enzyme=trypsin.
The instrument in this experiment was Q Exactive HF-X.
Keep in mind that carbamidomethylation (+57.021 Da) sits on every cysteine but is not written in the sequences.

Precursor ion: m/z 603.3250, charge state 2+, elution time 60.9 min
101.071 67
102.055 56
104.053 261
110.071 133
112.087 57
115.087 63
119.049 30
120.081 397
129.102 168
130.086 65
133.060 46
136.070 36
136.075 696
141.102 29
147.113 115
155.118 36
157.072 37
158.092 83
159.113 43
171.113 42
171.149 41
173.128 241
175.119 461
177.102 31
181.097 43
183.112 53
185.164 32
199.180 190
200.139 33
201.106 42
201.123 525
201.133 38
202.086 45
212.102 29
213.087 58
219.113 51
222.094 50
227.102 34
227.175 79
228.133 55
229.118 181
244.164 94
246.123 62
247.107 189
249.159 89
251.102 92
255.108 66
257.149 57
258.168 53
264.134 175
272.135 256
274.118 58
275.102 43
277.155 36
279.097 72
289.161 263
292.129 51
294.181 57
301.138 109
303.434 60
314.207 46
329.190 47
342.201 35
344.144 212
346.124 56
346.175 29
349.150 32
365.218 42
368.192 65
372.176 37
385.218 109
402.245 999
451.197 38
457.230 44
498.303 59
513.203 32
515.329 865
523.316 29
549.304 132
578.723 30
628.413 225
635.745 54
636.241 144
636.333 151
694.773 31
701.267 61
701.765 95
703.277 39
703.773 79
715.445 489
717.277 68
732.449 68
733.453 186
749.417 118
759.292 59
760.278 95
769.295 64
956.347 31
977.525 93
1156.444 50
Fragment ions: y1 +K = 147.113 | y2 +F = 294.181 | y3 +A = 365.218 | y5 +PS = 549.304 | y6 +S = 636.333 | y7 +L = 749.417 | y9 +DL = 977.525 | b2 +DL = 229.118 | b3 +D = 344.144 | b4 +L = 457.230 | y1-H2O = 129.102 | y1-NH3 = 130.086 | y2-NH3 = 277.155 | a2 = 201.123 | imm(F) = 120.081
Potential peptides:
- DLDLLSPSAFK 0.99
Modified residues: none
Theoretical neutral mass: 1204.6340 Da
Error: +1.2 ppm
Explained intensity: 20%
Cleavages seen: 8 of 10